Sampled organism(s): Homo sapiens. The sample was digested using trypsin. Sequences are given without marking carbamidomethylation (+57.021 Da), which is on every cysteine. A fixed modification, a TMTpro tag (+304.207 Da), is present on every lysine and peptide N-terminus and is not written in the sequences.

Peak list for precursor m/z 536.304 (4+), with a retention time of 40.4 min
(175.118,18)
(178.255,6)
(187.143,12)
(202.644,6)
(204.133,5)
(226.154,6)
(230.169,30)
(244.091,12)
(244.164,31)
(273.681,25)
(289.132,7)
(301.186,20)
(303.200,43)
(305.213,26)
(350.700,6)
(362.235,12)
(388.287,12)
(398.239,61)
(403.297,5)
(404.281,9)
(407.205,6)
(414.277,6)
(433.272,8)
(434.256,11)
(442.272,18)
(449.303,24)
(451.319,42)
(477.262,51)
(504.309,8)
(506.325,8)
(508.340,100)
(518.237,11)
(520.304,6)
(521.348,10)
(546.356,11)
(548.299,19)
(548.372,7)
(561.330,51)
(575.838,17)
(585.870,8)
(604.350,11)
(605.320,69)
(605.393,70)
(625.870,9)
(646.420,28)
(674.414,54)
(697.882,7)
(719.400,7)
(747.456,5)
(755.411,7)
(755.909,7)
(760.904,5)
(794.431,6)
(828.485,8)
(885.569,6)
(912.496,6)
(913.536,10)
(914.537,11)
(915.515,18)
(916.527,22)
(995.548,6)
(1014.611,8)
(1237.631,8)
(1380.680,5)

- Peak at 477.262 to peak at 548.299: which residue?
  A residue mass of 71.037, that of alanine (A), matches the observed gap of 71.037.

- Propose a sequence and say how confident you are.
  #1 GDAGP(ox)KGADGSPGK 0.90

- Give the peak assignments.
  451.319: y1 +K
508.340: y2 +G
605.393: y3 +P
303.200: y3²⁺
362.235: b1 +G
477.262: b2 +D
548.299: b3 +A
605.320: b4 +G
575.838: b6²⁺ +P(ox)K
604.350: b7²⁺ +G
674.414: y4-H2O
520.304: a3
244.091: DAG internal
546.356: P(ox)K internal
305.213: whole tag